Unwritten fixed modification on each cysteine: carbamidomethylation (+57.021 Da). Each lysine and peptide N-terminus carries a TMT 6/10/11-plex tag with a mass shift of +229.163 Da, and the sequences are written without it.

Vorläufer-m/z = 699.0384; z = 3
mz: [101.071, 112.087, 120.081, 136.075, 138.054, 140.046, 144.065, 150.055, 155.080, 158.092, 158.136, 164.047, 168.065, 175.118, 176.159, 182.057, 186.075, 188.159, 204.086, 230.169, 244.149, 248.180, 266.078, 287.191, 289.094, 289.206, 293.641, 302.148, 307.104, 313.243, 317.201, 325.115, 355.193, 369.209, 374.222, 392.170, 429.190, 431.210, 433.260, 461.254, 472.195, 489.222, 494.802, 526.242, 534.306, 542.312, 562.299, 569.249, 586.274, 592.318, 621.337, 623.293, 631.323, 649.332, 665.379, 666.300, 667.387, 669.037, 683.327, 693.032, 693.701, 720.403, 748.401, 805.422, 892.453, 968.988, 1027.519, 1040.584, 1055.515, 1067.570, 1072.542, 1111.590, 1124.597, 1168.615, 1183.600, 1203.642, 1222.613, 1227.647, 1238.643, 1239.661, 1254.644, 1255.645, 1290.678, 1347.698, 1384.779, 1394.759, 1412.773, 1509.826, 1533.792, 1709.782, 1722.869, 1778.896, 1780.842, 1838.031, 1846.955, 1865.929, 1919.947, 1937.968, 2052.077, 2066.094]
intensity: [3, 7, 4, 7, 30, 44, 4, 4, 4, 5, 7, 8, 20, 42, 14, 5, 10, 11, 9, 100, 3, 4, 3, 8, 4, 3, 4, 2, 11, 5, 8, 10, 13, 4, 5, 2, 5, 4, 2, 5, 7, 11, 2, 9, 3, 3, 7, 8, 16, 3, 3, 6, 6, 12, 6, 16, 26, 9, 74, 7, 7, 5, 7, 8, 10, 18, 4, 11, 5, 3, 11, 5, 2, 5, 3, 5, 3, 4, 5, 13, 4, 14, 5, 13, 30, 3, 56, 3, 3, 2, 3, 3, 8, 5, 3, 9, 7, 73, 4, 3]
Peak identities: y1 at 175.118, y3 at 392.170, y4 at 489.222, y5 at 586.274, y5++ at 293.641, y6 at 683.327, y7 at 1040.584, y8 at 1203.642, y9 at 1290.678, y10 at 1347.698, y12 at 1533.792, y15 at 1778.896, b1 at 317.201, b2 at 374.222, b3 at 461.254, b4 at 562.299, b5 at 649.332, b6 at 748.401, b7 at 805.422, b8 at 892.453, b9 at 1055.515, b10 at 1412.773, b11 at 1509.826, y1-NH3 at 158.092, y4-NH3 at 472.195, y5-NH3 at 569.249, y6-NH3 at 666.300, b5-H2O at 631.323, b10-H2O at 1394.759, a1 at 289.206, a3 at 433.260, a4 at 534.306, a5 at 621.337, a6 at 720.403, a9 at 1027.519, a10 at 1384.779, prec-H2O+++ at 693.032, GSYK internal at 665.379, imm R-NH3 at 112.087, imm Y at 136.075, cleaved tag at 230.169
Candidates, best first:
1) SGSTSVGSYKPPPGCR	99%
Mods: only the fixed ones
Error: +0.0 ppm
Explained intensity: 51%
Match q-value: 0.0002
From protein: Uncharacterized protein (NEMVEDRAFT_v1g208243, A7S831)
Organism: Nematostella vectensis
Measured neutral mass: 2094.093 Da
Order not fixed by the main ion series: G14-C15

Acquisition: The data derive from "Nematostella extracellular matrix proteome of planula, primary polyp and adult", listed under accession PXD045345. Source species: Nematostella vectensis. Recorded for this sample: material: decellularized mesoglea (extracellular matrix). Protease for the digest: trypsin. Acquisition instrument: Q Exactive.